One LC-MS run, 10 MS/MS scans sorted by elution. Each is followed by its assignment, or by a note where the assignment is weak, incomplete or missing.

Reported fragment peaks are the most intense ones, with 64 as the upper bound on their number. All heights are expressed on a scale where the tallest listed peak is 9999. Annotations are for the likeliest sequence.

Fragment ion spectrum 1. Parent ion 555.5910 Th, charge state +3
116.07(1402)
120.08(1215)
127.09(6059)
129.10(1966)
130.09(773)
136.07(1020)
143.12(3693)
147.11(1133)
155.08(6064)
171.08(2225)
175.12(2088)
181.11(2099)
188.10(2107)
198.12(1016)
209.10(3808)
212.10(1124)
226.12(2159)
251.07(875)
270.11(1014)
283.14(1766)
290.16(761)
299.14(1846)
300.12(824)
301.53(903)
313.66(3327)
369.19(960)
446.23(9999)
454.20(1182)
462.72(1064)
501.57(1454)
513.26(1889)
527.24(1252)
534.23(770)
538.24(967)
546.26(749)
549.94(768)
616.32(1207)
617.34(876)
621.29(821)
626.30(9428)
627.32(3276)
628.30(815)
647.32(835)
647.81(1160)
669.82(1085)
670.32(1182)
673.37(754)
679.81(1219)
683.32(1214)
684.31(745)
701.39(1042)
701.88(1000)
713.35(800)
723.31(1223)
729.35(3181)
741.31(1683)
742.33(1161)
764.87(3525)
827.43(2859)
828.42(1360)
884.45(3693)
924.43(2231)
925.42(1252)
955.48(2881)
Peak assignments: y(1) (175.12), y(5) (513.26), y(6) (626.30), y(6)++ (313.66), y(9) (924.43), y(9)++ (462.72), y(12)++ (621.29), y(13)++ (669.82), b(2) (155.08), b(3) (270.11), y(9)-NH3++ (454.20), y(10)-H2O++ (527.24), b(8)-H2O (723.31), a(2) (127.09), int. P(ox)GQ (299.14), immonium F (120.08), y(13)++ iso1 (670.32)
Best match: GPDGPP(ox)GFP(ox)GQP(ox)GSHGR
Confidence: medium

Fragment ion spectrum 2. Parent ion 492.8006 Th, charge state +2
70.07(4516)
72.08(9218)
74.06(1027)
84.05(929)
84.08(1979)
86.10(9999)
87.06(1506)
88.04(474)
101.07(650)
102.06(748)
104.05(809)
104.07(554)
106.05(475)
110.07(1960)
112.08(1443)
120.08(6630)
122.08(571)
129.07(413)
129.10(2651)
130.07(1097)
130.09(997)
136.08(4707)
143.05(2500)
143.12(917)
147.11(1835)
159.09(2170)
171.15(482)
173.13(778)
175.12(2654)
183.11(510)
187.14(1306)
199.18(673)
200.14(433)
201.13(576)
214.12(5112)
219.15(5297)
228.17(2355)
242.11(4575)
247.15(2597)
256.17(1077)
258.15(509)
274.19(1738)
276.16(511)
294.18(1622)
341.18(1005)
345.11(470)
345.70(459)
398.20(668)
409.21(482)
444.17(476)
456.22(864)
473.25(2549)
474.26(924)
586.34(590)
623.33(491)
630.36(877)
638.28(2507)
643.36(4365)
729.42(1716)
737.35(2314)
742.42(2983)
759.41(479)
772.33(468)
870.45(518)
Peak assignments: -
Best match: not identified

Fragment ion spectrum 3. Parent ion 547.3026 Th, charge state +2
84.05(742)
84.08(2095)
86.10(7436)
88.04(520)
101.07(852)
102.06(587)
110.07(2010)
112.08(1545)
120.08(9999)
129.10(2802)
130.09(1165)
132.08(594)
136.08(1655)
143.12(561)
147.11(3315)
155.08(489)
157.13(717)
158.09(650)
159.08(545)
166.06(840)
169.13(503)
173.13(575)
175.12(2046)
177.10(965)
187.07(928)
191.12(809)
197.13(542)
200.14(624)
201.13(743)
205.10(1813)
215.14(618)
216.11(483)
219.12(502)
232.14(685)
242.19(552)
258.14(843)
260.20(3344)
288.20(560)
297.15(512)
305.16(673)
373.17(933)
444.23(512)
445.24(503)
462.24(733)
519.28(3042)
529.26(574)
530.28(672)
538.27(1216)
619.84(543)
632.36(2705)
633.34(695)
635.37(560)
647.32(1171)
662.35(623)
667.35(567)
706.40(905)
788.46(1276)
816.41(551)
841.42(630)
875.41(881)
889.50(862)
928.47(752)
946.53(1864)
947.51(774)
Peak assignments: y(1) (147.11), y(2) (260.20), y(5) (519.28), y(6) (632.36), y(7) (788.46), y(8) (889.50), y(9) (946.53), b(2) (205.10), b(4) (462.24), y(1)-H2O (129.10), y(1)-NH3 (130.09), y(2)-H2O (242.19), b(4)-H2O (444.23), a(2) (177.10), int. GT (159.08), int. TK(fo) (258.14), int. LGSD (373.17), immonium K-NH3 (84.08), immonium L/I (86.10), immonium D (88.04), immonium F (120.08)
Best match: FGTK(fo)LGSDIK
Confidence: fairly high
Molecular formula: C49H80N12O16
Share of listed intensity explained: 58%
Backbone bonds with an ion: 7 of 9
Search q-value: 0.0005
Taxon: Homo sapiens

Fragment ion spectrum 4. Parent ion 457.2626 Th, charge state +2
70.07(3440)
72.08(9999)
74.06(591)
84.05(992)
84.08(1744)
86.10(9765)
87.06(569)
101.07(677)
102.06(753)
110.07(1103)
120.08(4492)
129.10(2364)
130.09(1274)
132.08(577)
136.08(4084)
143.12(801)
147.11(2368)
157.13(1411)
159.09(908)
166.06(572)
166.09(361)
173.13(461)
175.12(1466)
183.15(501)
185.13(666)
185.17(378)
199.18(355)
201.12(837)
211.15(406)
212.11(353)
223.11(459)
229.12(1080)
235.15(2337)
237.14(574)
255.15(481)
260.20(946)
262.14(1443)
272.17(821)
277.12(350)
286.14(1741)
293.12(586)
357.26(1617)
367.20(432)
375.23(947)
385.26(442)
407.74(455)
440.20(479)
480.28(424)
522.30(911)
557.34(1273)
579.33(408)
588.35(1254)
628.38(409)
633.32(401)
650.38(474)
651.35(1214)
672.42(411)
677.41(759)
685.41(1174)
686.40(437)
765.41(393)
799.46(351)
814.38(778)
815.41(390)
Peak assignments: y(1) (175.12), y(2) (272.17), y(3) (385.26), y(5) (557.34), y(6) (628.38), y(7) (685.41), b(2) (229.12), b(3) (286.14), y(2)-NH3 (255.15), a(1) (102.06), a(2) (201.12), int. AL-CO (157.13), int. LP-CO (183.15), int. AL (185.13), int. LP (211.15), immonium P (70.07), immonium V (72.08), immonium T (74.06), immonium L/I (86.10)
Best match: (fo)-TVGATALPR
Confidence: medium

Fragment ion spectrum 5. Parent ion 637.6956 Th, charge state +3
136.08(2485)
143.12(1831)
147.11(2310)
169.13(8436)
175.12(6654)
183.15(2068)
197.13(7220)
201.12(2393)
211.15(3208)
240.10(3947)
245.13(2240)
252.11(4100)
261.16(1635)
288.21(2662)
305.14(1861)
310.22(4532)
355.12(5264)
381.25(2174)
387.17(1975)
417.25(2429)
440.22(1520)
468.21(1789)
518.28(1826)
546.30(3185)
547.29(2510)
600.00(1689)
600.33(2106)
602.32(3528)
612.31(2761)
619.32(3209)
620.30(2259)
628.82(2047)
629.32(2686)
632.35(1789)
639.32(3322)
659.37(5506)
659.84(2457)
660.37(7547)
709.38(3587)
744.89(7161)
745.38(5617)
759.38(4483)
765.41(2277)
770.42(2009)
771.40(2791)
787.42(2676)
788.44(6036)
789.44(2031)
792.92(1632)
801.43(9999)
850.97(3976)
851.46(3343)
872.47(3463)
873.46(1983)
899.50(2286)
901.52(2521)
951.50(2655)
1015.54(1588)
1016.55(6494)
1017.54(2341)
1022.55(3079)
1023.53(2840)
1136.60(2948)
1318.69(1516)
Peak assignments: -
Best match: not identified

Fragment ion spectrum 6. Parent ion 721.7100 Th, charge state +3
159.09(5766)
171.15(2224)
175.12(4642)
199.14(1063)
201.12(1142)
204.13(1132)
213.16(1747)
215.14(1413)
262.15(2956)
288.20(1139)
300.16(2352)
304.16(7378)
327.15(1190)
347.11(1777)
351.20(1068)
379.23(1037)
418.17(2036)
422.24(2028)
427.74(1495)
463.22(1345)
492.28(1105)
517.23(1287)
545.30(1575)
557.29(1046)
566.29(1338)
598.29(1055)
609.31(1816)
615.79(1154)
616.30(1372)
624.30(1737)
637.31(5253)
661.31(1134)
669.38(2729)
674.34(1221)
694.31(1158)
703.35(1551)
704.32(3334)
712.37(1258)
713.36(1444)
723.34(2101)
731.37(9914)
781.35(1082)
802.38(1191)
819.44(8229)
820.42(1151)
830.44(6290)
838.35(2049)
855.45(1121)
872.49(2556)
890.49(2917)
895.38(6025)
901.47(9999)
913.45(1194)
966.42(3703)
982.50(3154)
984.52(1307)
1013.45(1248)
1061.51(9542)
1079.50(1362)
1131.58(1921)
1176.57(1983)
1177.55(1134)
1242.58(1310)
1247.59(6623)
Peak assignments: y(1) (175.12), y(2) (262.15), y(6) (694.31), y(7) (781.35), y(8) (838.35), y(9) (895.38), y(10) (966.42), y(11) (1079.50), y(12) (1176.57), y(13)++ (637.31), b(5) (492.28), b(9) (890.49), y(11)-H2O (1061.51), b(9)-H2O (872.49), int. TTP (300.16)
Best match: LPAP(ox)PPVTTPPLAGGSSTEDSR
Confidence: very low
Other candidates: LP(ox)APPPVTTPPLAGGSSTEDSR (very low); LPAPP(ox)PVTTPPLAGGSSTEDSR (very low); LPAPPP(ox)VTTPPLAGGSSTEDSR (very low)

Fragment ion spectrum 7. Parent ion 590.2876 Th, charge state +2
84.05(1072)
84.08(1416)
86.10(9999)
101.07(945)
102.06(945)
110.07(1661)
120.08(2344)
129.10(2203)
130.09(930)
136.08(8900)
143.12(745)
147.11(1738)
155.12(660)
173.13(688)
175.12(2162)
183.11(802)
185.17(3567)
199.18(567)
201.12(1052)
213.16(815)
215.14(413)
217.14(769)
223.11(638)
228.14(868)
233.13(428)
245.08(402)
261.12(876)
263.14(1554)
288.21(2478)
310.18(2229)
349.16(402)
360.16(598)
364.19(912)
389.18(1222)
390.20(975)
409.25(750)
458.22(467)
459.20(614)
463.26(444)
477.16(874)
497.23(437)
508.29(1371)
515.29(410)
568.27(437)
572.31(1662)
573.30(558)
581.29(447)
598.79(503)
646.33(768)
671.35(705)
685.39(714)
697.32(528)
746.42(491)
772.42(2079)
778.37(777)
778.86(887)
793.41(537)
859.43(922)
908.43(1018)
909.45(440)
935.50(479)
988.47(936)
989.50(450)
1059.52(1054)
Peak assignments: y(1) (147.11), y(2) (310.18), y(3) (409.25), y(4) (572.31), y(5) (685.39), y(6) (772.42), y(7) (935.50), b(2) (245.08), y(1)-H2O (129.10), y(1)-NH3 (130.09), b(4)-H2O (477.16), int. YSI (364.19), immonium E-H2O (84.05), immonium K-NH3 (84.08), immonium L/I (86.10), immonium E (102.06), immonium Y (136.08)
Best match: (fo)-ESYSIYVYK
Confidence: medium
Other candidates: ES(fo)YSIYVYK (very low)

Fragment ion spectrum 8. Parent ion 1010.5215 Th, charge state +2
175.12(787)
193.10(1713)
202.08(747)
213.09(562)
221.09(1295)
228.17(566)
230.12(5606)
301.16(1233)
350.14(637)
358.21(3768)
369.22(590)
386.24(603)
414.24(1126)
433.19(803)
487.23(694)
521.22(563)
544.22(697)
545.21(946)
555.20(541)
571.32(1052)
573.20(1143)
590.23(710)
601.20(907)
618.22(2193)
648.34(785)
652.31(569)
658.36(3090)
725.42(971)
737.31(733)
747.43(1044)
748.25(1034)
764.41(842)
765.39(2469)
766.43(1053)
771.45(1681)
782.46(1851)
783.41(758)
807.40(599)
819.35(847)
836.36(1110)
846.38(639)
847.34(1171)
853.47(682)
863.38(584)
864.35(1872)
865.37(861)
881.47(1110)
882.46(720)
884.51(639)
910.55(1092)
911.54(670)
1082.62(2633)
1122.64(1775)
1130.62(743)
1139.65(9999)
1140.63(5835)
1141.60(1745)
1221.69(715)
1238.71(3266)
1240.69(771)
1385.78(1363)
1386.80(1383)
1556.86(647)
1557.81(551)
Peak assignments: y(2) (230.12), y(3) (358.21), y(5) (571.32), y(6) (658.36), y(7) (771.45), y(8) (884.51), y(10) (1082.62), y(11) (1139.65), y(12) (1238.71), y(13) (1385.78), y(15) (1556.86), b(2) (221.09), b(3) (350.14), y(2)-NH3 (213.09), y(11)-NH3 (1122.64), y(12)-NH3 (1221.69), b(6)-NH3 (618.22), b(8)-H2O (863.38), b(8)-NH3 (864.35), a(2) (193.10), int. SN (202.08), int. VK (228.17), int. GPTI (369.22), int. ISNV (414.24), y(13) iso1 (1386.80)
Best match: GYENGNFVGPTIISNVKPN
Confidence: high
Molecular formula: C90H138N24O29
Share of listed intensity explained: 55%
Backbone bonds with an ion: 13 of 18
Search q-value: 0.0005
Taxon: Homo sapiens

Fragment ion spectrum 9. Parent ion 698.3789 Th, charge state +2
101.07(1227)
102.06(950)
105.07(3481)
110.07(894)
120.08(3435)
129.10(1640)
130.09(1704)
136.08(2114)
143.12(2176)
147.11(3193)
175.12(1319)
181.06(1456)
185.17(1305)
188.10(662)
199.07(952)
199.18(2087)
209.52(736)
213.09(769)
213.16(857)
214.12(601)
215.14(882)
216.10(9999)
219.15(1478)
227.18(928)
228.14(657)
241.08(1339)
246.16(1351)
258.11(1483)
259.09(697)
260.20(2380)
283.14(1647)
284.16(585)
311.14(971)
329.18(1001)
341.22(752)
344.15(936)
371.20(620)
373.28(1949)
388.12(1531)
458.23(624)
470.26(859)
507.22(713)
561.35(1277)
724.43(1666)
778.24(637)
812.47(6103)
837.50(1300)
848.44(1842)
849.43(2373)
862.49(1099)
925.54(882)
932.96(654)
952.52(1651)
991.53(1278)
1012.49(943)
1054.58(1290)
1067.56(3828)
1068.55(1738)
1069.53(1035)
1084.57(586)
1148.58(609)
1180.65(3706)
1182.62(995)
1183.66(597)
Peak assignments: y(2) (260.20), y(3) (373.28), y(5) (561.35), y(6) (724.43), y(7) (837.50), y(8) (952.52), y(9) (1067.56), y(10) (1180.65), b(2) (216.10), b(3) (329.18), b(2)-NH3 (199.07), a(2) (188.10), int. IDD (344.15), immonium Q (101.07), immonium Y (136.08)
Best match: SQIDDLYSTIK(me)V
Confidence: fairly high
Molecular formula: C62H102N14O22
Share of listed intensity explained: 34%
Backbone bonds with an ion: 8 of 11
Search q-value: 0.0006
Taxon: Homo sapiens

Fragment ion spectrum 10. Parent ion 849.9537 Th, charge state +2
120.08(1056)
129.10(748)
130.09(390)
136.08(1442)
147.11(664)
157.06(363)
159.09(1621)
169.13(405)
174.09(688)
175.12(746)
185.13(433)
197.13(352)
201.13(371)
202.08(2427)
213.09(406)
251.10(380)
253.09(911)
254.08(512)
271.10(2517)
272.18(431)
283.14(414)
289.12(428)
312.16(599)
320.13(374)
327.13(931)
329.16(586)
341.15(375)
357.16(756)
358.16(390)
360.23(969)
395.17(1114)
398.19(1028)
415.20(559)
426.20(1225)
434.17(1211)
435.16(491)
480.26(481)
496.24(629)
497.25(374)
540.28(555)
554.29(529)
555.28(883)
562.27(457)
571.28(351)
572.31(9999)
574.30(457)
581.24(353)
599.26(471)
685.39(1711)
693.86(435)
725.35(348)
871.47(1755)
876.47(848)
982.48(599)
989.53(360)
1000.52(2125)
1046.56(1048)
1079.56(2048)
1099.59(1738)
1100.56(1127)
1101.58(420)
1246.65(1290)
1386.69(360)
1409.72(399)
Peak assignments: y(1) (175.12), y(7) (876.47), y(8) (989.53), y(9) (1046.56), y(12) (1386.69), y(12)++ (693.86), b(2) (185.13)
Best match: ALAGPDQGITEILMNR
Confidence: medium

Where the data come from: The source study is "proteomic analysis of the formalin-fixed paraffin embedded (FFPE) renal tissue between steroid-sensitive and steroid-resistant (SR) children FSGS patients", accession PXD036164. Origin (species): Homo sapiens. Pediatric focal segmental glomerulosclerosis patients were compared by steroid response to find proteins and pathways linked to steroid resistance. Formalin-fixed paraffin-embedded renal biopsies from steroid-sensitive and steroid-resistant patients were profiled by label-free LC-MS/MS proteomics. Protease for the digest: trypsin. The spectra come from Q Exactive HF, and fragmentation was by HCD.